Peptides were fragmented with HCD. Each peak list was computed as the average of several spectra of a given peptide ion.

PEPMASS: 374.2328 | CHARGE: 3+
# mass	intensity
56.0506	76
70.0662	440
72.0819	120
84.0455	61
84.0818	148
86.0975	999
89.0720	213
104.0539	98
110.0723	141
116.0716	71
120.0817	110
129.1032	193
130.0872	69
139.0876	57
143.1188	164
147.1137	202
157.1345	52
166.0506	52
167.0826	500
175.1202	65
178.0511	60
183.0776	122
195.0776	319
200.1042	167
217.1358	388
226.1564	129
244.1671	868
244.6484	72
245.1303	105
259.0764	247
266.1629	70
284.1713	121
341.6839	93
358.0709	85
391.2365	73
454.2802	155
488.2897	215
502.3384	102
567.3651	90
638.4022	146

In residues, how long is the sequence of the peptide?
Number of residues: 11.

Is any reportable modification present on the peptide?
No.

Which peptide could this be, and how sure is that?
AQLGIALGLHK (99%)

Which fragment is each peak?
84.0455 is imm Q-NH3; 84.0818 is imm K-NH3; 86.0975 is imm L/I; 110.0723 is imm H; 129.1032 is y1-H2O; 130.0872 is y1-NH3; 147.1137 is y1; 183.0776 is b2-NH3; 200.1042 is b2; 266.1629 is y2-H2O; 284.1713 is y2; 454.2802 is y4; 567.3651 is y5; 638.4022 is y6

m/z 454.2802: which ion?
The ion observed at m/z 454.2802 is y4. It represents the last 4 residues (GLHK), charge 1+.

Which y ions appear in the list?
y1, y2, y4, y5 and y6.

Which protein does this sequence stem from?
Translocation and assembly module subunit TamA (tamA, P0ADE4), residues 166 to 176.